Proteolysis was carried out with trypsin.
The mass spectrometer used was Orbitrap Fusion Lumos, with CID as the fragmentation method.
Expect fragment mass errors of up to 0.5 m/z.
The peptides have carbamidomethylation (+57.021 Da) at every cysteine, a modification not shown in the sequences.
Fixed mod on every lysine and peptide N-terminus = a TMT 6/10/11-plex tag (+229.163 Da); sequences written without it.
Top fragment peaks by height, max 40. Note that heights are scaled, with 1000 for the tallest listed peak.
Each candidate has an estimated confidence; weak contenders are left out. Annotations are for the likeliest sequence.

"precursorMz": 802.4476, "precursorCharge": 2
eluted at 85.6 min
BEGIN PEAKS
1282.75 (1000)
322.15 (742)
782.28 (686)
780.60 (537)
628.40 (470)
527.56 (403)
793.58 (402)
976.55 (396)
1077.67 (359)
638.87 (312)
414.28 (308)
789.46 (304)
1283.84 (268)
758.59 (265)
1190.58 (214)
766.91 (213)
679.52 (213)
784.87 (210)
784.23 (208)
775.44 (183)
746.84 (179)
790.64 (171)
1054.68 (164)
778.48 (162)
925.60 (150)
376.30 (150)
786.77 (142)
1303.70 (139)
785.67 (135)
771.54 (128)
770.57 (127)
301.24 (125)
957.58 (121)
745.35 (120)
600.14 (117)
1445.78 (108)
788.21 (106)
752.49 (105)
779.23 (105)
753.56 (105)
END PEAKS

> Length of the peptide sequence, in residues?
The peptide is 12 residues long.

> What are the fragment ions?
322.15 (y2), 679.52 (y5), 976.55 (y8), 1077.67 (y9), 1190.58 (y10), 1303.70 (y11), 301.24 (b1), 414.28 (b2), 527.56 (b3), 628.40 (b4), 925.60 (b7), 1054.68 (b8), 1282.75 (b10), 778.48 (b6-H2O), 793.58 (p-H2O²⁺), 1283.84 (b10 13C)

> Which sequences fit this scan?
ALITPAEELDFR, probability 0.99

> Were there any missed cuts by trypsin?
None present.

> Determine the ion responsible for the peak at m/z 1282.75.
m/z: 1282.75 | Ion: b10 | Description: the first 10 residues (ALITPAEELD), charge 1+